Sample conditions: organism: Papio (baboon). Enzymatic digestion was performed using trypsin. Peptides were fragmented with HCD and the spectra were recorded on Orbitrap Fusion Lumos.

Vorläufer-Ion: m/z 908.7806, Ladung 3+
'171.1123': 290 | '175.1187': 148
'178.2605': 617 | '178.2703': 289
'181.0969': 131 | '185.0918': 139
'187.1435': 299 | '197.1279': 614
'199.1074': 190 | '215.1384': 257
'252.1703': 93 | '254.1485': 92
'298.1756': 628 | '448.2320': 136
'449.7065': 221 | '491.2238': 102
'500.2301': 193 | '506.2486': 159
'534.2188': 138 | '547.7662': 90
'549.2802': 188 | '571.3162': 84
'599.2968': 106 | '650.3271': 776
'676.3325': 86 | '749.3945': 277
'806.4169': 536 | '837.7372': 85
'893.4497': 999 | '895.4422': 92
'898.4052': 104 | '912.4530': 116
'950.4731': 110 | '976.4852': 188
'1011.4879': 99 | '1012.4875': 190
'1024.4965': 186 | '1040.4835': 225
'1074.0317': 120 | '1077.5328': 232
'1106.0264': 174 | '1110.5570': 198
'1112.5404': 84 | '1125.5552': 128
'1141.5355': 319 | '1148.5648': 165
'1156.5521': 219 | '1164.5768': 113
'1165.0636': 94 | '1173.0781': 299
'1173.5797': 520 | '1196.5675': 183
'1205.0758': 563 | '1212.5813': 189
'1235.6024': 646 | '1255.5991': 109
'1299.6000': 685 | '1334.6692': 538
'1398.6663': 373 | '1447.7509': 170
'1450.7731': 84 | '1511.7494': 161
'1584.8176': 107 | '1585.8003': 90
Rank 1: LTTPTYGDLNHLVSATM[Oxidation]SGVTTC[Carbamidomethyl]LR - confident
PTMs: oxidation on M17 and carbamidomethylation on C23 | Calculated mass: 2723.3259 Da | Precursor error: -2.2 ppm | Bonds covered: 17 of 24 | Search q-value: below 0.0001 | Measured neutral mass: 2723.320 Da | Residues the ladder does not order: L1-T2, G7-H11, S14-A15, C23-L24
Matched peaks:
| m/z | ion |
|---|---|
| 175.1187 | y1 |
| 448.2320 | y3 |
| 549.2802 | y4 |
| 650.3271 | y5 |
| 749.3945 | y6 |
| 806.4169 | y7 |
| 893.4497 | y8 |
| 1040.4835 | y9 |
| 1141.5355 | y10 |
| 1299.6000 | y12 |
| 1398.6663 | y13 |
| 1511.7494 | y14 |
| 1024.4965 | y19(2+) |
| 1106.0264 | y20(2+) |
| 1156.5521 | y21(2+) |
| 1205.0758 | y22(2+) |
| 1255.5991 | y23(2+) |
| 215.1384 | b2 |
| 976.4852 | y9-64 |
| 1077.5328 | y10-64 |
| 1148.5648 | y11-64 |
| 1235.6024 | y12-64 |
| 1334.6692 | y13-64 |
| 1447.7509 | y14-64 |
| 1584.8176 | y15-64 |
| 1074.0317 | y20-64(2+) |
| 1173.0781 | y22-64(2+) |
| 197.1279 | b2-18 |
| 298.1756 | b3-18 |
| 187.1435 | a2 |
| 171.1123 | internal TP-28 |
| 181.0969 | internal TP-18 |
| 199.1074 | internal TP |
| 534.2188 | internal PTYGD |
| 1173.5797 | y22-64(2+)+i |